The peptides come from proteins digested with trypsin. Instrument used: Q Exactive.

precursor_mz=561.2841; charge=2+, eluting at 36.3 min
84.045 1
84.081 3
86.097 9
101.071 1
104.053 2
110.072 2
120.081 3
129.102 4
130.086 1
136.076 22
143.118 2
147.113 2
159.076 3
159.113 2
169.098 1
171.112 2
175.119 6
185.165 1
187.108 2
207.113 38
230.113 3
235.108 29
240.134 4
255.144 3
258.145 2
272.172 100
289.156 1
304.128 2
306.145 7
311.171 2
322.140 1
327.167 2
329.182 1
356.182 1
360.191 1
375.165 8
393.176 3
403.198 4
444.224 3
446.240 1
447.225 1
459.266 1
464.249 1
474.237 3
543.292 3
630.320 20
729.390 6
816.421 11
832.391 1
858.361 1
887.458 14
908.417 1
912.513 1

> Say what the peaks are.
272.17: y2, 207.11: a2, 235.11: b2, 136.08: imm(Y), 630.32: y6, 887.46: y9, 816.42: y8, 375.17: b4-H2O, 306.15: b3, 729.39: y7, 175.12: y1, 240.13: internal ASV-H2O, 393.18: b4, 543.29: y5, 444.22: y4, 159.08: internal AS, 255.14: y2-NH3, 474.24: b5-H2O, 304.13: internal YAS-H2O, 159.11: internal SV-CO, 187.11: internal SV, 258.15: internal ASV, 322.14: internal YAS, 832.39: b9-H2O, 169.10: internal SV-H2O

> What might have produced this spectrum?
AYASVSVGDPR (very strong)

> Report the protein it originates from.
aldehyde dehydrogenase (NAD(+)) (EHO51_01590, A0A3G8M3N7, Methylocystis rosea), residues 321 to 331.

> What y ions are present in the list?
y1, y2, y4, y5, y6, y7, y8 and y9.

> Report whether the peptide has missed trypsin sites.
None were missed.

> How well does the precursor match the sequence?
The calculated m/z comes out at 561.2829, for an error of +2.1 ppm.